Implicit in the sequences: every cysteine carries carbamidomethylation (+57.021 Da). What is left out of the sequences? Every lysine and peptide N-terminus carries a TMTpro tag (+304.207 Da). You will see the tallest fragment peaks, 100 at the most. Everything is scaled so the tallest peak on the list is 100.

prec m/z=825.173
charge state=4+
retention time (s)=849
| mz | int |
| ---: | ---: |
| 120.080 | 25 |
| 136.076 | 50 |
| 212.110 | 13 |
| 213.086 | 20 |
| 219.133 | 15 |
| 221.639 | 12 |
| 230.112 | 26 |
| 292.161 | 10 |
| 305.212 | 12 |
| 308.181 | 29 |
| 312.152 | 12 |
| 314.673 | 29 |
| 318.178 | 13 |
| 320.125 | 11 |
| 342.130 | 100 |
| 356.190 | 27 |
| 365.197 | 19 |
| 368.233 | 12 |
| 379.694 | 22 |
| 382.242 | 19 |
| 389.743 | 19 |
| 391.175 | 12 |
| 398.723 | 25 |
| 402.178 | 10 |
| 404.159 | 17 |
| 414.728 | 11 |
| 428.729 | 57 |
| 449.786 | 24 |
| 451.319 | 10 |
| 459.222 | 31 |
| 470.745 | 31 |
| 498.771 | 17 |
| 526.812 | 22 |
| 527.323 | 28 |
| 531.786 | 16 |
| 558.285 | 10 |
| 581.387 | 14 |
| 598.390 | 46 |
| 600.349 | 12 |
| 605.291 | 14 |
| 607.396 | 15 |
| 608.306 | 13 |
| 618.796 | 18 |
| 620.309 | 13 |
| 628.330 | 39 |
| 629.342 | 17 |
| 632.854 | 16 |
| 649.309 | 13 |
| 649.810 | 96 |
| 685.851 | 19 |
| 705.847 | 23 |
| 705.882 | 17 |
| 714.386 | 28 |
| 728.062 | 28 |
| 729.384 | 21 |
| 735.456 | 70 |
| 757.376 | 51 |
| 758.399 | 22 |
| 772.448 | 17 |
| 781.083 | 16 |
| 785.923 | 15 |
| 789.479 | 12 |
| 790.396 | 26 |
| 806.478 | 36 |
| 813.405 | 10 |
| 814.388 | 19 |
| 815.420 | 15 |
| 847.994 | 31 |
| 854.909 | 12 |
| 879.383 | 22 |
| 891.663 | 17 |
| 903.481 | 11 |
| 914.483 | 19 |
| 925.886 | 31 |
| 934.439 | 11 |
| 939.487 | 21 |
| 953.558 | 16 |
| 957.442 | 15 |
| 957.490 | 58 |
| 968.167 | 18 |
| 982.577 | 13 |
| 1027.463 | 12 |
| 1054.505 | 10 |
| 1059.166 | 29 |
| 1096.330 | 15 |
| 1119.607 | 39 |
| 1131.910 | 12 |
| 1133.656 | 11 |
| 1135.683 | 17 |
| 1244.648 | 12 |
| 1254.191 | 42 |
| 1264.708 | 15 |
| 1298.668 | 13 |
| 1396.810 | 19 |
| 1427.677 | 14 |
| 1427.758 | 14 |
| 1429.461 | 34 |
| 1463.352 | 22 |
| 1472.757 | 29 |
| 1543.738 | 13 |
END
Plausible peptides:
* HGEEVTPEDVLSAAMYPDVFAHFK (very high, 99%)
Explained intensity: 45%; Backbone bonds with an ion: 15 of 23; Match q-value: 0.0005; Protein's organism: Homo sapiens
Peak identities:
| m/z | ion |
|---|---|
| 120.080 | Imm-F |
| 136.076 | Imm-Y |
| 221.639 | b1^2 |
| 230.112 | int(SAA) |
| 305.212 | cleaved tag |
| 312.152 | int(PDV) |
| 314.673 | b3^2 |
| 318.178 | int(VFA) |
| 342.130 | int(PED) |
| 368.233 | y3^2 |
| 428.729 | b5^2 |
| 451.319 | y1 |
| 459.222 | int(PDVF) |
| 526.812 | y6^2 |
| 598.390 | y2 |
| 600.349 | a3 |
| 628.330 | b3 |
| 632.854 | y8^2 |
| 649.810 | b9^2 |
| 705.882 | y9-17^2 |
| 714.386 | y9^2 |
| 729.384 | a4 |
| 735.456 | y3 |
| 757.376 | b4 |
| 790.396 | b12-18^2 |
| 806.478 | y4 |
| 815.420 | y11^2 |
| 939.487 | b6-18 |
| 953.558 | y5 |
| 957.490 | b6 |
| 1264.708 | y8 |
| 1427.758 | y9 |

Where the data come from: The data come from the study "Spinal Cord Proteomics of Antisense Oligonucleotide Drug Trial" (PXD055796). Species sampled: Homo sapiens. Conditions of this sample: run type: fraction series; material: spinal cord tissue; extract: high-pH reversed-phase peptide fraction; fraction: 87. Enzyme used for proteolysis: trypsin. The peptide ions were fragmented by HCD; the mass spectrometer was Orbitrap Astral.